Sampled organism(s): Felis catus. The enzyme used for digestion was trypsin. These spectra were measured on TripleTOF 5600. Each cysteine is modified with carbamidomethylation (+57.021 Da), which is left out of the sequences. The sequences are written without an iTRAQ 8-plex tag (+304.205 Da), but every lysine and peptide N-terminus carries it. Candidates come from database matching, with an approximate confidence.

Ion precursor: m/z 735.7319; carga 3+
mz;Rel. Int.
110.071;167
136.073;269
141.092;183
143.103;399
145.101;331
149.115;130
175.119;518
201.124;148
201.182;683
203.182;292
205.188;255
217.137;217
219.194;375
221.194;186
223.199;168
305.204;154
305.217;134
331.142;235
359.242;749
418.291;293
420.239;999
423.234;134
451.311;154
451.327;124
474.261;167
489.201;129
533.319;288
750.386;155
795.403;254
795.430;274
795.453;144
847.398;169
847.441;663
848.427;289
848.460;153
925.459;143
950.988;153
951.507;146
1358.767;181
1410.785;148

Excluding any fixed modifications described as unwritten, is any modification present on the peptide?
No modification to report.

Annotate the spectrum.
175.119: y1, 305.217: whole tag, 359.242: y3, 420.239: b1, 474.261: y4, 489.201: internal PFED, 533.319: b2, 750.386: y6, 795.430: b4, 847.441: y7, 950.988: b11-NH3++, 1358.767: b6, 1410.785: y9

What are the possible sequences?
DLFDMKPFEDALR
Confidence in the match: 99%
Lower-ranked matches: n/a